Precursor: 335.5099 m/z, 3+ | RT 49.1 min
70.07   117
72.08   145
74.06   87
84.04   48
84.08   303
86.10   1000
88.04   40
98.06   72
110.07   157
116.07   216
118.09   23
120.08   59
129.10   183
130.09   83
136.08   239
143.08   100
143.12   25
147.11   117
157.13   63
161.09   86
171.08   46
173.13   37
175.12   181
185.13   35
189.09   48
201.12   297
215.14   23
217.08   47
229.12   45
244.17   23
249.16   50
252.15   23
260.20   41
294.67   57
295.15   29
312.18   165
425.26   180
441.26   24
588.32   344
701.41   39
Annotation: 86.10 immonium L/I; 588.32 y_4; 201.12 internal DI-CO; 136.08 immonium Y; 175.12 y_1; 425.26 y_3; 312.18 y_2; 110.07 immonium H; 74.06 immonium T; 161.09 a_2; 294.67 y_4(2+); 189.09 b_2; 217.08 internal TD; 171.08 b_2-H2O; 229.12 internal DI; 88.04 immonium D; 701.41 y_5; 295.15 y_2-NH3
Match: STDIYIHR
Probability correct: 99%
PTMs: none
Monoisotopic mass: 1003.5087 Da
Precursor error: -0.8 ppm
Explained intensity: 63%
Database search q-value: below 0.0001
Protein: ATP-dependent RNA helicase MAK5 (MAK5, P38112)
Position in protein: 559-566

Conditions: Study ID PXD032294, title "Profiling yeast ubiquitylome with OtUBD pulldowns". Sample organism: Saccharomyces cerevisiae. Sample conditions: material: whole cell lysate, affinity pulldown eluate; medium: YPD; time: mid-exponential phase. The enzyme used for digestion was trypsin. Spectrometer: Q Exactive.